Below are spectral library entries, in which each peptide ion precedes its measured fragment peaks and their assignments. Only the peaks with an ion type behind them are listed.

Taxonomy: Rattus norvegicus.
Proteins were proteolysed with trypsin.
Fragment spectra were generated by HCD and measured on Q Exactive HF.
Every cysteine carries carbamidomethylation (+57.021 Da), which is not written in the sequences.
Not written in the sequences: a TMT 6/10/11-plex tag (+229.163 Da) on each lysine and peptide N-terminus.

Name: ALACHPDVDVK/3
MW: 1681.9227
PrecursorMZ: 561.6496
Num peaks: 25
110.072 100 imm. H
133.043 7 imm. C(cam)
185.093 8 internal-PD-CO
213.087 39 internal-PD
230.171 21 whole tag
301.208 5 b1+
312.155 9 internal-PDV
376.276 42 y1+
391.712 13 b5++
414.291 9 b2+
427.185 12 internal-PDVD
451.264 21 y6++
475.346 43 y2+
485.330 26 b3+
497.753 22 b7++
510.794 4 y7-H2O++
590.372 43 y3+
604.803 6 b9++
617.361 19 a4+
645.360 77 b4+
689.442 32 y4+
754.422 22 a5+
782.417 36 b5+
804.474 24 y5+
901.518 45 y6+
Est. probability: 99%

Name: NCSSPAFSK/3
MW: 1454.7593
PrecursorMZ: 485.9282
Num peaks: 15
120.081 54 imm. F
230.171 76 whole tag
376.276 100 y1+
463.308 66 y2+
504.248 8 b2+
573.267 11 b3-H2O+
591.277 15 b3+
610.380 54 y3+
650.318 13 a4+
660.294 27 b4-H2O+
664.382 11 y4-NH3+
678.307 42 b4+
681.417 20 y4+
778.467 12 y5+
846.401 17 b6+
Est. probability: 99%

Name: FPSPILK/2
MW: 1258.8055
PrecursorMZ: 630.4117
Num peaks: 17
120.081 6 imm. F
183.149 4 internal-PI-CO
185.093 2 internal-PS
211.144 3 internal-PI
230.171 100 whole tag
349.244 35 a1+
376.276 49 y1+
377.238 87 b1+
489.361 21 y2+
561.326 10 b3+
602.445 3 y3+
621.409 4 prec-H2O++
699.499 26 y4+
743.463 3 a5+
771.454 5 b5+
786.531 7 y5+
883.582 80 y6+
Est. probability: 99%

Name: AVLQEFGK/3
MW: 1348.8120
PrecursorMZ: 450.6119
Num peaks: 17
101.071 11 imm. Q
102.055 8 imm. E
120.081 61 imm. F
230.170 35 whole tag
273.212 3 a1+
301.208 6 b1+
372.281 3 a2+
376.276 44 y1+
400.276 31 b2+
433.298 100 y2+
513.361 24 b3+
562.354 3 y3-H2O+
580.368 18 y3+
641.419 13 b4+
691.400 3 y4-H2O+
709.407 7 y4+
770.459 13 b5+
Est. probability: 99%